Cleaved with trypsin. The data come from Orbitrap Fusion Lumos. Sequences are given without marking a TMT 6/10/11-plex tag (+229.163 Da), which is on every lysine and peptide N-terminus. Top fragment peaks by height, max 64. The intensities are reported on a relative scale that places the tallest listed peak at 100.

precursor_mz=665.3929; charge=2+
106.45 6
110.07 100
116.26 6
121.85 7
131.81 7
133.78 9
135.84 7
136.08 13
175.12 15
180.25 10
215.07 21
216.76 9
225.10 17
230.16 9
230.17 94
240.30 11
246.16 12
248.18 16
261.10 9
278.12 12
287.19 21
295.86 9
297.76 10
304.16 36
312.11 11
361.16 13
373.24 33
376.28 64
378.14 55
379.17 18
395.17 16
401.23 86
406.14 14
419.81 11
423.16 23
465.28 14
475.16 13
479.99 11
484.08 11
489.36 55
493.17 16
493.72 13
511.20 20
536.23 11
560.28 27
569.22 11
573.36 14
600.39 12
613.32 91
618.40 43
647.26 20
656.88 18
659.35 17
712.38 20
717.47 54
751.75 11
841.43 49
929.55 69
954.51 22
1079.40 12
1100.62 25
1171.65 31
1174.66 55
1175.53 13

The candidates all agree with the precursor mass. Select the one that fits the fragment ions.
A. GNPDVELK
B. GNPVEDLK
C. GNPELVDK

Answer: A (GNPDVELK).

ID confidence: 99%
Labelled peaks: 230.17 tag ion, 613.32 b4, 401.23 b2, 929.55 y6, 376.28 y1, 489.36 y2, 717.47 y4, 841.43 b6, 618.40 y3, 373.24 a2, 954.51 b7, 287.19 b1, 712.38 b5, 656.88 p-NH3++, 465.28 y6++, 600.39 y3-H2O